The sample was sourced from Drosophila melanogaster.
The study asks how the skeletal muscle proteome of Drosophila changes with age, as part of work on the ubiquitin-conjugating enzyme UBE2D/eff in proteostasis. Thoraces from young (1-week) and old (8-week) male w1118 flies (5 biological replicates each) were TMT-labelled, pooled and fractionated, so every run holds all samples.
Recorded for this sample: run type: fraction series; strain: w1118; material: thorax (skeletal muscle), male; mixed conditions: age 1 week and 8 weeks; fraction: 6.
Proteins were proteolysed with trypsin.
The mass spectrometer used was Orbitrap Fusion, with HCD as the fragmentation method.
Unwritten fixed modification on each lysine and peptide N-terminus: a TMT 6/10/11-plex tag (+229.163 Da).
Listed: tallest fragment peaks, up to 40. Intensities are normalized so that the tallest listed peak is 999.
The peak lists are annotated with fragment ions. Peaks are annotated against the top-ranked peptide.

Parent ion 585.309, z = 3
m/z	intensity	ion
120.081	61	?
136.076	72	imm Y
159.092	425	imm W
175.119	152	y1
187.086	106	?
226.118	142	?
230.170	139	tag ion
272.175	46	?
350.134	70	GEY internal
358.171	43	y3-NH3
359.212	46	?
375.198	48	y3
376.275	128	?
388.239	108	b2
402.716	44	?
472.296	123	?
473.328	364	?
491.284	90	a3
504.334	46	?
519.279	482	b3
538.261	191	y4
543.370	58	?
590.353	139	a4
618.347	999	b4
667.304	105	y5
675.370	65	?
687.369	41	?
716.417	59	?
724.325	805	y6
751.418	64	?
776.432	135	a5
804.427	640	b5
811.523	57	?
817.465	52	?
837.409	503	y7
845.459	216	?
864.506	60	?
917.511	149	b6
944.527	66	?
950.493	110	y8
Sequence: ASMVWIIGEYAER
Conf.: 0.99
Modified residues: only the fixed ones
Formula: C77[13C]4H125N18[15N]O22S
Theoretical neutral mass: 1752.9072 Da
Explained intensity: 75%
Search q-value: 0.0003
Protein: AP complex subunit beta (AP-1-2beta, Q24253)
Location: 447-459
Species: Drosophila melanogaster